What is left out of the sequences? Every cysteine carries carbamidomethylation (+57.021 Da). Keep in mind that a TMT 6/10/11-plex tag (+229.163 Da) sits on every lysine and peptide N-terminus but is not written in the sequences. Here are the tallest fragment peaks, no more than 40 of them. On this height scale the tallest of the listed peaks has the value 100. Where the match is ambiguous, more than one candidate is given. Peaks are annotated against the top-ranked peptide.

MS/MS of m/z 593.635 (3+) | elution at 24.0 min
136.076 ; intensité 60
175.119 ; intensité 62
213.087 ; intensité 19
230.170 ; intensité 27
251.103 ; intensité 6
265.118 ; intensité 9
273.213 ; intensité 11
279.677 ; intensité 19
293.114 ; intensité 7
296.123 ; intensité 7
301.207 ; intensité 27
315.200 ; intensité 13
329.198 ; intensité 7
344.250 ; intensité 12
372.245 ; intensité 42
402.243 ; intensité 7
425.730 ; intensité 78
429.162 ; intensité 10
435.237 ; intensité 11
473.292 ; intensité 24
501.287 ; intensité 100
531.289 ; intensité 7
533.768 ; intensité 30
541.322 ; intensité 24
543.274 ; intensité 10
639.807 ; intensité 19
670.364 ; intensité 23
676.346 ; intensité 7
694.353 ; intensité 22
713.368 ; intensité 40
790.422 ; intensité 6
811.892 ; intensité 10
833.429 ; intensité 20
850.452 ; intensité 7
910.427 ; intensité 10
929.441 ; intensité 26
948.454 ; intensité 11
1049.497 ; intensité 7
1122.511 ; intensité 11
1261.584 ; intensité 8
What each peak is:
175.12 → y1 +R
279.68 → y4^2+ +NLR
850.45 → y6 +YE
425.73 → y6^2+
533.77 → y8^2+ +TD
639.81 → y10^2+ +PD
301.21 → b1 +A
372.25 → b2 +A
501.29 → b3 +E
713.37 → b5 +PD
929.44 → b7 +TD
541.32 → y4-NH3
670.36 → y5-NH3
833.43 → y6-NH3
948.45 → y7-NH3
1049.50 → y8-NH3
1261.58 → y10-NH3
273.21 → a1
344.25 → a2
473.29 → a3
213.09 → internal PD
265.12 → internal YE-CO
293.11 → internal YE
429.16 → internal PDTD
136.08 → Imm-Y
230.17 → tag ion
Assignment: AAEPDTDYENLRR
Chance of being right: 99%
Mods: only the fixed ones
Elemental formula: C72[13C]4H120N21[15N]O27
Intensity explained: 84%
Cleavages seen: 7 of 12
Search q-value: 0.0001
Organism: Mus musculus
Order taken from the database: P4-D5, T6-D7, Y8-E9, N10-R12

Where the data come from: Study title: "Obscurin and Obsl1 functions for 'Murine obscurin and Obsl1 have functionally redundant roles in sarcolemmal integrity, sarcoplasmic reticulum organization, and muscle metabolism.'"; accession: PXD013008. Source species: Mus musculus. The sample: run type: fraction series; material: tibialis anterior muscle. The proteins had been digested by trypsin. Spectra were acquired by HCD fragmentation; the instrument was LTQ Orbitrap Elite.